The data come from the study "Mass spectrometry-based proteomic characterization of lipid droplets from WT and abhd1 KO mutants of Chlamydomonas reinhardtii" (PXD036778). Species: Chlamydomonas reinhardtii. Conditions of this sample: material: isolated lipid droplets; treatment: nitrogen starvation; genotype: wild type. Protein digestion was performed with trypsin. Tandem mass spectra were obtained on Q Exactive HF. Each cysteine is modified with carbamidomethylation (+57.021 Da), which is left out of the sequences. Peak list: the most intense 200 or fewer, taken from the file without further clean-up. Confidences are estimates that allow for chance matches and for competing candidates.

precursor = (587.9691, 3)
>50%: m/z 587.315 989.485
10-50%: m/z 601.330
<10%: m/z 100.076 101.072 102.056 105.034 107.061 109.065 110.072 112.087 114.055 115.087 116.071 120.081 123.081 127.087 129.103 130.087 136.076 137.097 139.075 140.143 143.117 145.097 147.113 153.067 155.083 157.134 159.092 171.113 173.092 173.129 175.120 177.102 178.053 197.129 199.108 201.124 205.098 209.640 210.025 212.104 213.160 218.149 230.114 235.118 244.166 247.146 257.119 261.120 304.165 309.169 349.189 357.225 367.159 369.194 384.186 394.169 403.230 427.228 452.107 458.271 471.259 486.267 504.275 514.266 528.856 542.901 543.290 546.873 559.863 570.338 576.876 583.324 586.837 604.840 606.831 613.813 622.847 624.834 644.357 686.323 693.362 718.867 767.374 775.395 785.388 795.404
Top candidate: TAGFVWREVDPTGQAK, probability 0.99
Formula: C79H120N22O24
Matched intensity: 19%
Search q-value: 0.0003
Order not shown by the fragments: T1-A2, V5-D10, G13-Q14
Peak annotations:
ion	m/z
immonium Q	101.07
immonium E	102.06
immonium R-NH3	112.09
immonium F	120.08
y1-H2O+	129.10
y1-NH3+	130.09
a2+	145.10
y1+	147.11
b2-H2O+	155.08
immonium W	159.09
b2+	173.09
y2-NH3+	201.12
b3-H2O+	212.10
y2+	218.15
b3+	230.11
internal GFV	304.17
internal PTGQ	384.19
y4+	403.23
y5-H2O+	486.27
y5+	504.28
y6-H2O+	583.32
y6+	601.33
y12++	693.36
y14++	795.40